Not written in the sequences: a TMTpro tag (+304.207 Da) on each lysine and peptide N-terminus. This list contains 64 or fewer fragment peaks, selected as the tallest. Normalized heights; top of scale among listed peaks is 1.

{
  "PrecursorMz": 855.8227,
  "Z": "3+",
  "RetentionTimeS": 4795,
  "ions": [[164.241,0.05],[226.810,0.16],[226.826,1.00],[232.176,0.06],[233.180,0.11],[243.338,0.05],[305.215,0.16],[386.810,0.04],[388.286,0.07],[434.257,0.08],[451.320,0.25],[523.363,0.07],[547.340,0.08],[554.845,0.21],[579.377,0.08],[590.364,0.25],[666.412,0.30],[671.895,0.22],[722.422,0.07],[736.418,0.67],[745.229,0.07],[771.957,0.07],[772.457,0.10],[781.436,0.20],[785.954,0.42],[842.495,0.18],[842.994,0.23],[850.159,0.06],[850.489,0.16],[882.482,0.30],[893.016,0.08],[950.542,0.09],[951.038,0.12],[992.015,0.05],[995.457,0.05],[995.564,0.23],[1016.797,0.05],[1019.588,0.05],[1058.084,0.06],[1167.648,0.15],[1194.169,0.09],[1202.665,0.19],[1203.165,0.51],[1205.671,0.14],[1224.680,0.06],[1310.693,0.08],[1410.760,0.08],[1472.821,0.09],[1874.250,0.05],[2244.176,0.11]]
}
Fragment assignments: whole tag at 305.215, b1 at 434.257, y1 at 451.320, b2 at 547.340, b4²⁺ at 554.845, y2 at 579.377, b5²⁺ at 590.364, y3 at 666.412, b6²⁺ at 671.895, b7²⁺ at 736.418, y4 at 781.436, b8²⁺ at 785.954, b9²⁺ at 842.495, b9²⁺ iso1 at 842.994, y5 at 882.482, b10²⁺ at 893.016, y6 at 995.564, b13²⁺ at 1058.084, y8-H2O at 1205.671
Peptide call: EIKEAYEVLTDSQK (prob. 99%)
PTMs: only the fixed ones
Formula: C96[13C]21H192N20[15N]6O36
Monoisotopic mass: 2564.4519 Da
Intensity explained: 51%
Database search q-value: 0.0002
Order not fixed by the main ion series: K3-E4

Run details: Digestion: trypsin. Mass spectrometer used: Orbitrap Fusion Lumos.